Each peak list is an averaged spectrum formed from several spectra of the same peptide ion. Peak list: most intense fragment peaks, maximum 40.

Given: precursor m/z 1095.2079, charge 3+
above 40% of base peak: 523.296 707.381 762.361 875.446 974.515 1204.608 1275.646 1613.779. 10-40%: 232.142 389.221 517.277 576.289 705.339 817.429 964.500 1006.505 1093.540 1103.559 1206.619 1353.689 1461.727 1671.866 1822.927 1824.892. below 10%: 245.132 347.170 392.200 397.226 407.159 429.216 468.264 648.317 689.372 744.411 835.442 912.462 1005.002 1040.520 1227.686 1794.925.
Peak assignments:
| m/z | ion |
|---|---|
| 232.14 | y2 +GR |
| 347.17 | y3 +D |
| 517.28 | y5 +GL |
| 648.32 | y6 +M |
| 705.34 | y7 +G |
| 762.36 | y8 +G |
| 875.45 | y9 +I |
| 974.52 | y10 +V |
| 1103.56 | y11 +E |
| 1204.61 | y12 +T |
| 1275.65 | y13 +A |
| 1461.73 | y14 +W |
| 1671.87 | y16 +PI |
| 744.41 | b6 |
| 1006.51 | b8 +FD |
| 1093.54 | b9 +S |
| 1206.62 | b10 +L |
| 1353.69 | b11 +F |
| 1822.93 | b16 |
| 1005.00 | b17++ +W |
| 1040.52 | b18++ +A |
| 1794.93 | a16 |
| 397.23 | internal-PIW |
| 407.16 | internal-FSGD |
| 468.26 | internal-PIWA |
Ranked matches:
#1 FLRTPEFDSLFSGDPIWATEVIGGMGLDGR, 0.99
Modified residues: none
Matched intensity: 68%
Protein: PFL-like enzyme TdcE (tdcE, P42632)
Location: 322-351
Order taken from the database: F1-E6, F7-D8, S12-D14, P15-I16, G26-L27, G29-R30

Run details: Taxon: Escherichia coli. MS2 fragmentation method: HCD.